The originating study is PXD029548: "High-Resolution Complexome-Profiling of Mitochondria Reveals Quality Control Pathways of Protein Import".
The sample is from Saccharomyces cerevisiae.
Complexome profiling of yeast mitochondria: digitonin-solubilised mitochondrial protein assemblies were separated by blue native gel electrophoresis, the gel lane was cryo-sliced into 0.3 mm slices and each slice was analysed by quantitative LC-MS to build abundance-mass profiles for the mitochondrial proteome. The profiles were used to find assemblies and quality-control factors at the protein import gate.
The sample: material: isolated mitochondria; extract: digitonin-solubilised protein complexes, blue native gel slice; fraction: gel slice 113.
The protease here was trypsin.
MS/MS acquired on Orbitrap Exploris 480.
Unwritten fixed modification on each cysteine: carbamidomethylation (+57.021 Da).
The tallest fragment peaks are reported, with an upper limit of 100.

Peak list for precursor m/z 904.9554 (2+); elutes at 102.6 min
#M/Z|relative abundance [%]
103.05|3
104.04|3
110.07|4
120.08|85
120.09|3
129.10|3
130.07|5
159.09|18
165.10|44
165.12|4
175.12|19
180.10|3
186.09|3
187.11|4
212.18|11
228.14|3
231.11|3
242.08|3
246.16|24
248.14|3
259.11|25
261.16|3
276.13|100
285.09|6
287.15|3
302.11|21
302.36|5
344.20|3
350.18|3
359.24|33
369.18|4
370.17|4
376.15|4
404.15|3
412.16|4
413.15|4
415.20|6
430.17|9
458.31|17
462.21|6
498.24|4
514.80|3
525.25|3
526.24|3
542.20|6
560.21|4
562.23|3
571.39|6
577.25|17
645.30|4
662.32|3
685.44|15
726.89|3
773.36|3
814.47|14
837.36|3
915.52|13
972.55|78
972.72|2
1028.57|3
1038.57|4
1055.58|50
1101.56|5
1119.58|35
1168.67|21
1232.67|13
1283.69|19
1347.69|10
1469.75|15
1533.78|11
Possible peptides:
1. FQWDIM[+15.9949]GTENLVIAR | very strong, 99%
Calculated monoisotopic mass: 1807.8927 Da
Error: +2.0 ppm
Cleavages seen: 13 of 14
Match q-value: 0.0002
Organism: Saccharomyces cerevisiae
Order not fixed by the main ion series: F1-Q2
Ions assigned: 120.08 = immonium F | 159.09 = immonium W | 175.12 = y1 | 228.14 = int NL | 246.16 = y2 | 248.14 = a2 | 259.11 = b2-17 | 276.13 = b2 | 302.11 = int WD | 359.24 = y3 | 376.15 = int DIM[+15.9949] | 415.20 = int WDI | 430.17 = int QWD | 458.31 = y4 | 462.21 = b3 | 560.21 = b4-17 | 562.23 = int WDIM[+15.9949] | 571.39 = y5 | 577.25 = b4 | 685.44 = y6 | 773.36 = b6-64 | 814.47 = y7 | 837.36 = b6 | 915.52 = y8 | 972.55 = y9 | 1055.58 = y10-64 | 1101.56 = y10-18 | 1119.58 = y10 | 1168.67 = y11-64 | 1232.67 = y11 | 1283.69 = y12-64 | 1347.69 = y12 | 1533.78 = y13